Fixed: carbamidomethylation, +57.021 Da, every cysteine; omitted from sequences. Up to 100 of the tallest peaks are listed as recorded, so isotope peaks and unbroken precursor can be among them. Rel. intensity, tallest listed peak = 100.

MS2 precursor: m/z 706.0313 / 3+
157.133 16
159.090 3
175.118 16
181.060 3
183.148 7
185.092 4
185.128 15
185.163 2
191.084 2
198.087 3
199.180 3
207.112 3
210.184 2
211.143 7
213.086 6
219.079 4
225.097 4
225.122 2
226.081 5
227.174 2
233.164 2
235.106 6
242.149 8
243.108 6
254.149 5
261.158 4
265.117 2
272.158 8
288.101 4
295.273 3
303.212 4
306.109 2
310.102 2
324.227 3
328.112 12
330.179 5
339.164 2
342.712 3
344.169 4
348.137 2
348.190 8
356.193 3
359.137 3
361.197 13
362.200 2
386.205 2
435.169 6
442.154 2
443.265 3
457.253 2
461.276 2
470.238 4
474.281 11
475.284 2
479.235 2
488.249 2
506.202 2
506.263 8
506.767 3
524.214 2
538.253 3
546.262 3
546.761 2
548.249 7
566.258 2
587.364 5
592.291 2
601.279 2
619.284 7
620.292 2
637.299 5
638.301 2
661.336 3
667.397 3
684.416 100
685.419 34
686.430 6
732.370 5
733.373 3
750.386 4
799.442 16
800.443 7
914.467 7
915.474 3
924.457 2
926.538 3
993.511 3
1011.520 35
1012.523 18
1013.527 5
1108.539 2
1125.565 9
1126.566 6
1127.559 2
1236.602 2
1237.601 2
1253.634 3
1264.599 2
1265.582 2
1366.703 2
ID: IASMSFLLQNPDDPIIWR
Estimated confidence: 0.99
Chemical formula: C97H150N24O27S; Precursor error: -4.8 ppm; Bond coverage: 13 of 17; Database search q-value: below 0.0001; Taxon: Nitrospira moscoviensis; Observed mass: 2115.072 Da
Peaks accounted for:
- 684.416: y5
- 1011.520: y8
- 685.419: y5 13C
- 1012.523: y8 13C
- 799.442: y6
- 157.133: a2
- 175.118: y1
- 185.128: b2
- 361.197: y2
- 328.112: internal PDD
- 474.281: y3
- 1125.565: y9
- 242.149: internal LQ
- 348.190: internal SFL
- 506.263: y8^2+
- 272.158: b3
- 619.284: b6-H2O
- 800.443: y6 13C
- 914.467: y7
- 183.148: internal PI-CO
- 211.143: internal PI
- 213.086: internal PD
- 243.108: internal QN
- 1126.566: y9 13C
- 235.106: internal SF
- 637.299: b6
- 732.370: b7-H2O
- 254.149: b3-H2O
- 587.364: y4
- 1013.527: y8 13C2
- 330.179: internal SFL-H2O
- 344.169: y2-NH3
- 750.386: b7
- 288.101: internal SMS-H2O
- 261.158: internal FL
- 185.092: internal PD-CO
- 219.079: internal SM
- 342.712: y5^2+
- 207.112: internal SF-CO
- 915.474: y7 13C
- 506.767: y8^2+ 13C
- 324.227: internal PII
- 199.180: internal LL-CO
- 356.193: internal LQN
- 993.511: y8-H2O
- 733.373: b7-H2O 13C
- 159.090: W immonium
- 233.164: internal FL-CO
- 191.084: internal SM-CO
- 227.174: internal LL
- 461.276: internal SFLL
- 1236.602: y10-NH3
- 362.200: y2 13C
- 457.253: y3-NH3
- 475.284: y3 13C
- 1108.539: y9-NH3
- 306.109: internal SMS
- 1237.601: y10-NH3 13C
- 620.292: b6-H2O 13C
- 1366.703: y11
- 638.301: b6 13C
- 442.154: internal NPDD

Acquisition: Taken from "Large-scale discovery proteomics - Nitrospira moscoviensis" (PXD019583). Sample from Nitrospira moscoviensis. Sample details: run type: fraction series; strain: M-1; genome: NZ_CP011801.1; material: cells; medium: NOB mineral salts medium with nitrite; setting: membrane bioreactor, steady state; extract: soluble protein fraction, high pH reversed-phase fractionated; fraction: high pH fraction 8. The digest was prepared with trypsin. The spectra were recorded on Q Exactive.